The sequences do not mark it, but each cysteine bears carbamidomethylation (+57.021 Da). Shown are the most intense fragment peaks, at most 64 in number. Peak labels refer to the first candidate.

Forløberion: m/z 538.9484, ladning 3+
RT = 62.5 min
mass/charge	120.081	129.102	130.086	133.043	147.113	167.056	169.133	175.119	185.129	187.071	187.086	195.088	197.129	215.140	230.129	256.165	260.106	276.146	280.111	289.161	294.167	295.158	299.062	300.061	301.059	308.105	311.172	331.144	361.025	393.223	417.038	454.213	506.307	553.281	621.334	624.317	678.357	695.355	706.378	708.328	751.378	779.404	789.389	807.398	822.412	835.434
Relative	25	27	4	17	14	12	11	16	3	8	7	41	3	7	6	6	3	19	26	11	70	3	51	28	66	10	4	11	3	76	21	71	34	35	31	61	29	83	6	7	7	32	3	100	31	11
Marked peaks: y1 147.113, y3 454.213, y4 553.281, y5 624.317, y6 695.355, b2 195.088, b4 393.223, b5 506.307, b6 621.334, b6(2+) 311.172, b7 678.357, b8 807.398, y1-H2O 129.102, y1-NH3 130.086, b3-H2O 276.146, b8-H2O 789.389, a8 779.404, int(IA) 185.129, int(GE) 187.071, int(GVV) 256.165, int(VC) 260.106, int(CF-CO) 280.111, int(CF) 308.105, int(AVC) 331.144, imm. F 120.081, imm. C(cam) 133.043
Suggested sequence: HGVVLDGEIAAVCFK (prob. 99%)
Calculated monoisotopic mass: 1613.8236 Da; Error: -0.1 ppm; Precursor neutral mass: 1613.823 Da; Order not fixed by the main ion series: H1-G2, C13-F14

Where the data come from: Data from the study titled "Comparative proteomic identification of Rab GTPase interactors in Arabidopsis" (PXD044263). Sample species: Arabidopsis thaliana. Protease: trypsin. Recorded on Q Exactive.